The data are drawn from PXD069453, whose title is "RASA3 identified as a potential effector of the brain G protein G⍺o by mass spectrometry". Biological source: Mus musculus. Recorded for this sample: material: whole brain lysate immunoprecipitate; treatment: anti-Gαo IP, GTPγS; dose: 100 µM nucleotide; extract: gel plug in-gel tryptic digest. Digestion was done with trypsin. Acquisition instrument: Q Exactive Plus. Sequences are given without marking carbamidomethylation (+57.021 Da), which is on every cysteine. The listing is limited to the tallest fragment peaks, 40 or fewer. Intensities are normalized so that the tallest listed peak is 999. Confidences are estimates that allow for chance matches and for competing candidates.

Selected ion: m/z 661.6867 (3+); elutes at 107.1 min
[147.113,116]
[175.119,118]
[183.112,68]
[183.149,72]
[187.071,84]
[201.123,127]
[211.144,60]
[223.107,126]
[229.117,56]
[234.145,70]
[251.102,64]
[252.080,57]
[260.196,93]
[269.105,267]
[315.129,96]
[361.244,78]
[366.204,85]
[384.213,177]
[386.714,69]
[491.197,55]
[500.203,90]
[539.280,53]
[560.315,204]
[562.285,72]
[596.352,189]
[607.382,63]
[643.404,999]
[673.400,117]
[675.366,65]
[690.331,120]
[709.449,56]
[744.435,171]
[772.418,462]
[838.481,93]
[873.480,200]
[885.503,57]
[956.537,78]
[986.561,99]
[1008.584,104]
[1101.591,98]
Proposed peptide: EVGELQAQTAALPLEQASK 90%
Elemental formula: C85H143N23O31 | Cleavages seen: 8 of 18 | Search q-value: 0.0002 | From protein: Spectrin beta chain (Sptbn4, Q8VIE5) | Location: 1461-1479 | Measured neutral mass: 1982.038 Da
Explained peaks:
772.418: y7
201.123: a2
147.113: y1
956.537: y9
562.285: y5
234.145: y2
386.714: y7++
675.366: y6
885.503: y8
229.117: b2
539.280: int PLEQA